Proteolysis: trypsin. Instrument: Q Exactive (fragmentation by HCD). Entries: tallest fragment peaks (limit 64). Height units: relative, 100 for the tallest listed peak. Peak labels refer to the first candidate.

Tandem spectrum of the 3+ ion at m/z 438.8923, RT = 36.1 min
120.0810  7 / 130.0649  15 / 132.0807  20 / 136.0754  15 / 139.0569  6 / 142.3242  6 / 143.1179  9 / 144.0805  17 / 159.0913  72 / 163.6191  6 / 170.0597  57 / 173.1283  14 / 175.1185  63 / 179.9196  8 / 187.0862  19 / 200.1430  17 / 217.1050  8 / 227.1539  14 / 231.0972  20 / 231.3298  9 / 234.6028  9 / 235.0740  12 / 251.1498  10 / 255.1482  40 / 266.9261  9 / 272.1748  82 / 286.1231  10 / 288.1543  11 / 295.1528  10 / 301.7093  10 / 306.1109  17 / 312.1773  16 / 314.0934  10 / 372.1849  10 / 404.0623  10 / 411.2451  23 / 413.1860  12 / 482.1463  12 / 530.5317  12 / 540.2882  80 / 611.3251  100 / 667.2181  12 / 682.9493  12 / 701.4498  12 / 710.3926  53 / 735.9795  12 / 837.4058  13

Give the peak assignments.
- y1, 175.12
- y2, 312.18
- y3, 411.25
- y4, 540.29
- y5, 611.33
- y6, 710.39
- y2-NH3, 295.15
- a2, 272.17
- internal SM(ox), 235.07
- internal ASM(ox), 306.11
- W immonium, 159.09

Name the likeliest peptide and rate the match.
{"WIASM(ox)VAEVHR": "99%"}

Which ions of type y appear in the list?
y1, y2, y3, y4, y5 and y6.

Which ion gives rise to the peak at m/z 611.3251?
The ion y5 gives the peak at m/z 611.3251; it corresponds to the last 5 residues (AEVHR), charge 1+.

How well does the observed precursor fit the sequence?
Using the theoretical m/z of 438.8923, one obtains an error of 0.0 ppm.

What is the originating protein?
Fructose-1,6-bisphosphatase class 1 (fbp, A0A2K8UEU4), residues 243 to 253.